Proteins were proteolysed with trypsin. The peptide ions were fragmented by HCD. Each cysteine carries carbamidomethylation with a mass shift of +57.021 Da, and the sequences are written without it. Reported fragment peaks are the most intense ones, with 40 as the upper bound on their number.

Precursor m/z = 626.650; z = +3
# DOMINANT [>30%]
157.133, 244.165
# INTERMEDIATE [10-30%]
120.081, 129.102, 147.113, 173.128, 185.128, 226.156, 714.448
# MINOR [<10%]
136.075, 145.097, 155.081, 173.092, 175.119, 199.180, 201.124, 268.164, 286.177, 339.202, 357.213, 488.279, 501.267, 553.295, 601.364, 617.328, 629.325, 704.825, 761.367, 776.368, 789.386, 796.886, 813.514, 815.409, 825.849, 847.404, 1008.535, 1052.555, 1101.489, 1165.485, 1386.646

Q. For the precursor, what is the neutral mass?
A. The calculation (m/z − 1.00728) × 3 returns 1876.928 Da.

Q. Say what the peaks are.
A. 129.102 y1-H2O | 145.097 internal-TA-CO | 147.113 y1 | 155.081 internal-TA-H2O | 157.133 a2 | 173.092 internal-TA | 185.128 b2 | 226.156 y2-H2O | 244.165 y2 | 268.164 b3-H2O | 286.177 b3 | 339.202 b4-H2O | 357.213 b4 | 501.267 y5 | 629.325 y7 | 704.825 y13^2+ | 761.367 y14^2+ | 796.886 y15^2+ | 815.409 y16-CH4SO^2+ | 847.404 y16^2+

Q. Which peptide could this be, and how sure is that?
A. ALTAIDKM(ox)IEM(ox)GAAADPK, probability 0.99

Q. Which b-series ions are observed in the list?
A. b2, b3 and b4.